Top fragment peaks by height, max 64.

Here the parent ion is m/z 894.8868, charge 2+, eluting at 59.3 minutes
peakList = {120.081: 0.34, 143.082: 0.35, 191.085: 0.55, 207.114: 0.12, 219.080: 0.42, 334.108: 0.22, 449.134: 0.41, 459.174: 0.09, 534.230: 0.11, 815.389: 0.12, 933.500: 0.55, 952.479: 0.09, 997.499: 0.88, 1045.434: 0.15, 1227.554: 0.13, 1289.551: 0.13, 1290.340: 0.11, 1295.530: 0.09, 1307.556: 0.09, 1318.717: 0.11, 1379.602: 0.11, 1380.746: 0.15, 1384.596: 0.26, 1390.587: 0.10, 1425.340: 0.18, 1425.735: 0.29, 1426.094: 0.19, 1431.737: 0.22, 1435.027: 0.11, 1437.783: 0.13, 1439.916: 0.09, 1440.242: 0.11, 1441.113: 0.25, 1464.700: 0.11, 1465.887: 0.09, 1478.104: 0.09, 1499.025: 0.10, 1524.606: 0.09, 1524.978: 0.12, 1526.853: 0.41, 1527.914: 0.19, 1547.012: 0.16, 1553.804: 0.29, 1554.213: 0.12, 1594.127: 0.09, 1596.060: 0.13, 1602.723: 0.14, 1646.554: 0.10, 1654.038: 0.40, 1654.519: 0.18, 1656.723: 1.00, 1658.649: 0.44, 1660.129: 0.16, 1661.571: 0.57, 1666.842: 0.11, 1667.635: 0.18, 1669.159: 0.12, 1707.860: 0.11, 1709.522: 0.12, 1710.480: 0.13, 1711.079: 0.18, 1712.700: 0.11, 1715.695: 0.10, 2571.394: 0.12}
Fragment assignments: y8+ = 997.499 | y10+ +DD = 1227.554 | b2+ +SM = 219.080 | b3+ +D = 334.108 | b4+ +D = 449.134 | b9+ = 1045.434 | b11+ +LM = 1289.551 | y8-CH4SO+ = 933.500 | a2+ = 191.085 | DDLD internal = 459.174 | immonium F = 120.081
Likeliest peptide: SMDDLDDPRLMTM(+15.99)SF-(-0.98)
ID confidence: firm
Other possibilities: nothing close
Modified residues: oxidation on M13 and amidation on the C-terminus
Formula: C73H117N19O27S3
Calculated monoisotopic mass: 1787.7528 Da
Precursor error: +3.5 ppm
Explained intensity: 29%
From protein: Neuropeptide-like protein 7 (nlp-7, Q19569)
Position in protein: 66-80
Organism: Caenorhabditis elegans
Measured neutral mass: 1787.759 Da
Order not fixed by the main ion series: S1-M2, P8-R9, L10-M11, T12-F15

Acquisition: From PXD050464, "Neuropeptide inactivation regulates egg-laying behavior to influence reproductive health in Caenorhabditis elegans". Biological source: Caenorhabditis elegans. Day 2 adult hermaphrodites homogenized in methanol/water/acetic acid, sonicated, hexane delipidated, G-10 size exclusion (>700 Da), C18 desalted; nanoLC C18 gradient on Q Exactive Plus, data-dependent Top10 HCD. Sample details: material: whole worms (adult hermaphrodites); time: day 2 adult; extract: acidified methanol, hexane delipidated, size-exclusion >700 Da, C18 desalted (endogenous peptides). The analysis was done without digesting the sample with a protease.